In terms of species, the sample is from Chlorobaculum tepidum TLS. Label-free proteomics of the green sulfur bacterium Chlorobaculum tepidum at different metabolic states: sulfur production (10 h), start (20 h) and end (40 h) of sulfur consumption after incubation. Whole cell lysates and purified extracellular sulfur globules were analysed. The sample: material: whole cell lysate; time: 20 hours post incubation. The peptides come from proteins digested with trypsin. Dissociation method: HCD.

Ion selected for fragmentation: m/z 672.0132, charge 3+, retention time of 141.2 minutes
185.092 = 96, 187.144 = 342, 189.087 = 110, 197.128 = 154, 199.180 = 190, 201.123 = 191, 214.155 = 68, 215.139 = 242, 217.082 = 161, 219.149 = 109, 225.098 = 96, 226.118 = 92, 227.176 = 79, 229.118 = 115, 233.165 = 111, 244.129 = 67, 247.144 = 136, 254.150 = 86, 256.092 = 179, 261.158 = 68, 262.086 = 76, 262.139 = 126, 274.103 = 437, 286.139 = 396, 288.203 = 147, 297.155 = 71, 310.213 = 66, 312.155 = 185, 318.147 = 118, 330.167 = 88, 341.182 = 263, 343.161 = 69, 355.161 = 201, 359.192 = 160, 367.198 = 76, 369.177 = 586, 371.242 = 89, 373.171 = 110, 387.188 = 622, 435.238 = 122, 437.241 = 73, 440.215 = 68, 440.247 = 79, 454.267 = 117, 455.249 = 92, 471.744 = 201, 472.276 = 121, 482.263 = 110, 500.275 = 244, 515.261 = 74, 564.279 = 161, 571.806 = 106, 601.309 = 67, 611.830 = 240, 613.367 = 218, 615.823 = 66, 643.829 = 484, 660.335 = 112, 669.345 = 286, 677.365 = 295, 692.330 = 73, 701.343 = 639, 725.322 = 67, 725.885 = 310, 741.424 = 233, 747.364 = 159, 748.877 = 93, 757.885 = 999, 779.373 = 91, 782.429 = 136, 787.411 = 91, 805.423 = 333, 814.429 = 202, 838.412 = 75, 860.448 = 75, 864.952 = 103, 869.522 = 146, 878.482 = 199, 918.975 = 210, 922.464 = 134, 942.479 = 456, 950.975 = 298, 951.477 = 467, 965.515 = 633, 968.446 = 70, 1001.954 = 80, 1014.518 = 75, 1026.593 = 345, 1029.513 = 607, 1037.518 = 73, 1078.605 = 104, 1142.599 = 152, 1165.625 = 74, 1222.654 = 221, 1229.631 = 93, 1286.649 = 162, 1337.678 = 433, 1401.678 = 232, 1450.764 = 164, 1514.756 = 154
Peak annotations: 187.14: int(TI-CO) | 189.09: int(DT-CO) | 197.13: int(TI-H2O) | 199.18: int(II-CO) | 201.12: int(SI) | 215.14: int(TI) | 217.08: int(DT) | 225.10: int(SH) | 227.18: int(II) | 229.12: int(ID) | 256.09: int(GDT-H2O) | 274.10: int(GDT) | 286.14: b3+ | 288.20: y2+ | 312.16: int(DTI-H2O) | 330.17: int(DTI) | 359.19: a4+ | 369.18: b4-H2O+ | 371.24: y3-CH4SO+ | 373.17: int(IDGS) | 387.19: b4+ | 435.24: y3+ | 471.74: y7++ | 472.28: a5+ | 482.26: b5-H2O+ | 500.28: b5+ | 515.26: y8++ | 564.28: y4+ | 571.81: y9++ | 611.83: y11-CH4SO++ | 613.37: y5-CH4SO+ | 643.83: y11++ | 660.34: y5-NH3+ | 669.35: b13++ | 677.37: y5+ | 701.34: y12++ | 725.89: b14++ | 741.42: y6-CH4SO+ | 748.88: y13-H2O++ | 757.89: y13++ | 782.43: y14-CH4SO++ | 787.41: y6-H2O+ | 805.42: y6+ | 814.43: y14++ | 864.95: y15++ | 878.48: y7-CH4SO+ | 918.98: y17-CH4SO++ | 922.46: y16++ | 942.48: y7+ | 950.98: y17++ | 951.48: y17++ iso1 | 965.52: y8-CH4SO+ | 1029.51: y8+ | 1078.61: y9-CH4SO+ | 1142.60: y9+ | 1165.63: y10-CH4SO+ | 1222.65: y11-CH4SO+ | 1229.63: y10+ | 1286.65: y11+ | 1337.68: b13+ | 1401.68: y12+ | 1450.76: b14+ | 1514.76: y13+
Match: IGDTIIDGSISHQLEM[+15.9949]LR
Reliability: 0.99
Other possibilities: none
PTMs: oxidation on M16
Formula: C85H144N24O30S
Theoretical neutral mass: 2013.0201 Da
Mass error: -1.2 ppm
Share of listed intensity explained: 80%
Cleavages seen: 16 of 17
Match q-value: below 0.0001
Taxon: Chlorobaculum tepidum
Order not shown by the fragments: L17-R18